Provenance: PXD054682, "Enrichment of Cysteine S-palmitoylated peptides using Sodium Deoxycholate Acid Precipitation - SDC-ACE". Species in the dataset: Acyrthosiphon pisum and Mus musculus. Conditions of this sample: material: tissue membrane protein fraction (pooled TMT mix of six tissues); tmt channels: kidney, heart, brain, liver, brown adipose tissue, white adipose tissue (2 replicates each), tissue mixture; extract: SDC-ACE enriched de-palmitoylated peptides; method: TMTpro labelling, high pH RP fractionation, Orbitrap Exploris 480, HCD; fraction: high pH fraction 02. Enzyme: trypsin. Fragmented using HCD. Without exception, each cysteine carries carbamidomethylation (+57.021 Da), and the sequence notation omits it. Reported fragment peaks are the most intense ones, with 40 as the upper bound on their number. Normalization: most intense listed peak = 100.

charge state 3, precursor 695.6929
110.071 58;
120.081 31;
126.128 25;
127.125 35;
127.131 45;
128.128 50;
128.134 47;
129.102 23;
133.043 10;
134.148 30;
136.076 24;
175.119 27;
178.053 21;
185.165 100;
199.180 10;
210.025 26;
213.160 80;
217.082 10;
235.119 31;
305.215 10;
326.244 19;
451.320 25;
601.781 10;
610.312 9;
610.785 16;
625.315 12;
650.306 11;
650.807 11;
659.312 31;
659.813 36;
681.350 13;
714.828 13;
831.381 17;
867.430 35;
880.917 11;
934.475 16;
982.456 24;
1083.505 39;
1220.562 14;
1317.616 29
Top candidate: VLLVVDEPHTDWAKCFR
Confidence: very high, 99%
Theoretical neutral mass: 2084.0513 Da | Precursor error: +2.7 ppm | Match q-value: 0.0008 | Source protein: Synapsin-2 (Syn2, Q64332) | Location: 116-132 | Species: Mus musculus
Fragment annotation: 110.071 = immonium H | 120.081 = immonium F | 133.043 = immonium C(cam) | 175.119 = y1+ | 185.165 = a2+ | 213.160 = b2+ | 217.082 = TD internal | 235.119 = PH internal | 326.244 = b3+ | 601.781 = y9-H2O++ | 610.312 = y4+ | 610.785 = y9++ | 650.306 = y10-H2O++ | 650.807 = y10-H2O++ isotope | 659.312 = y10++ | 659.813 = y10++ isotope | 681.350 = y5+ | 714.828 = y11-H2O++ | 867.430 = y6+ | 982.456 = y7+ | 1083.505 = y8+ | 1220.562 = y9+ | 1317.616 = y10+